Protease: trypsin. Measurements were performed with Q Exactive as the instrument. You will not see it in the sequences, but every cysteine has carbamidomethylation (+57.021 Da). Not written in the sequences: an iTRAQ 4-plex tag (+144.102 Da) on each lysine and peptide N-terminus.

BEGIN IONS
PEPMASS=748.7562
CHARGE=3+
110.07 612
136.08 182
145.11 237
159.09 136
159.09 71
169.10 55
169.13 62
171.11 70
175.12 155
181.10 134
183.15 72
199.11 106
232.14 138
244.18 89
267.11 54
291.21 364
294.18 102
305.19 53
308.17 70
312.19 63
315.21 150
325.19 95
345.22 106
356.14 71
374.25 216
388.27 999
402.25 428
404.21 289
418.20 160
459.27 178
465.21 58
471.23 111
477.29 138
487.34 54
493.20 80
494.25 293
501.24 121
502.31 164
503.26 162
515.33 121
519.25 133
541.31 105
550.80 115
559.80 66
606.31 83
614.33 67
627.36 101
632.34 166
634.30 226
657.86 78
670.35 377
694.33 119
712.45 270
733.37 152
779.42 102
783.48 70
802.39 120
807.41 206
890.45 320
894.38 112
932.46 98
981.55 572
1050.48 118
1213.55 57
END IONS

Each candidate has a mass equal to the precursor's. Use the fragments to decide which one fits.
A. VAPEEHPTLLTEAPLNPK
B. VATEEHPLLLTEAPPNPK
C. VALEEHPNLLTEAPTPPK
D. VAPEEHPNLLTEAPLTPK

Choice A, VAPEEHPTLLTEAPLNPK. Matching the b and y ions to the spectrum gives 13 for A, 5 for B, 4 for C and 8 for D.

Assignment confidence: almost certain
Fragment ions: 388.27 = y2, 110.07 = Imm-H, 670.35 = b5, 291.21 = y1, 494.25 = b8-H2O^2+, 404.21 = b6^2+, 712.45 = y5, 145.11 = tag ion, 807.41 = b6, 502.31 = y3, 503.26 = b8^2+, 315.21 = b2, 181.10 = int. PT-H2O, 550.80 = b9-H2O^2+, 199.11 = int. PT, 541.31 = b4, 779.42 = a6, 294.18 = int. PTL-H2O, 325.19 = int. PLN, 244.18 = b1, 493.20 = int. PEEH, 657.86 = b11-H2O^2+, 356.14 = int. PEE, 783.48 = y6, 171.11 = int. PT-CO, 559.80 = b9^2+, 312.19 = int. PTL, 465.21 = int. EHPT, 169.10 = int. AP, 267.11 = int. EH